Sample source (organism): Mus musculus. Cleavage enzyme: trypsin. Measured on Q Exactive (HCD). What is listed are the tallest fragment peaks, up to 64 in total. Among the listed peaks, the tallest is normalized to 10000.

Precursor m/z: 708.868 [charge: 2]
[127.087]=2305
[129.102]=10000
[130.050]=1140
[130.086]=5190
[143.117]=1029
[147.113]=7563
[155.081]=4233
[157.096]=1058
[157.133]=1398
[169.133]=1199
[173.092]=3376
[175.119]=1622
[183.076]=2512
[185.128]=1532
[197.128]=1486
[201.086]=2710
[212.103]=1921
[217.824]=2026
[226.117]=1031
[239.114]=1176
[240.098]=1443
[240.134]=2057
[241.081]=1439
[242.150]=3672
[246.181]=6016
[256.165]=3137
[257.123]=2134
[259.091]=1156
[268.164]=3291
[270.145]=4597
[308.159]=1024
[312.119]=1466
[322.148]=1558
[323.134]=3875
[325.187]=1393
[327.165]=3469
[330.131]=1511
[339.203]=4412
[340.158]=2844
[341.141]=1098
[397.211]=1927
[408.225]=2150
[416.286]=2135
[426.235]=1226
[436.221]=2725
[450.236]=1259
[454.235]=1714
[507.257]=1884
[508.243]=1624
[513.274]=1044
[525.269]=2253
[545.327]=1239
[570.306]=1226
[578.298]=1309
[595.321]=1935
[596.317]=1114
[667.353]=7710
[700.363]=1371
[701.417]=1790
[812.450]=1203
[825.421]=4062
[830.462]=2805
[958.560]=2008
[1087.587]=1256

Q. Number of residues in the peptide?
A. It has 12 residues.

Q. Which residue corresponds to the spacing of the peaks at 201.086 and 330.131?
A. Subtraction gives 129.045, which matches the residue mass of glutamate (E) (129.043).

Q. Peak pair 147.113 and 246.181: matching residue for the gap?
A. With a residue mass of 99.068, valine (V) matches the gap of 99.068.

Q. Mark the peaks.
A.
- 147.113: y1 +K
- 246.181: y2 +V
- 416.286: y4 +GI
- 545.327: y5 +E
- 701.417: y6 +K(fo)
- 830.462: y7 +E
- 958.560: y8 +K
- 1087.587: y9 +E
- 201.086: b2 +EA
- 330.131: b3 +E
- 129.102: y1-H2O
- 130.086: y1-NH3
- 812.450: y7-H2O
- 183.076: b2-H2O
- 312.119: b3-H2O
- 173.092: a2

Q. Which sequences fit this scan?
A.
  EAEEKEK(fo)EGIVK (0.90)

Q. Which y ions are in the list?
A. y1, y2, y4, y5, y6, y7, y8 and y9.

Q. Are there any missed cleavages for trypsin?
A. The enzyme failed to cut after K5, giving a count of 1.

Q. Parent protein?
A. FACT complex subunit SPT16 (Supt16h, Q920B9), residues 636 to 647; it is shared, with other genes numbering 1.

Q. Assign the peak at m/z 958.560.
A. The peak at m/z 958.560 belongs to y8, i.e. the last 8 residues (KEKEGIVK), charge 1+.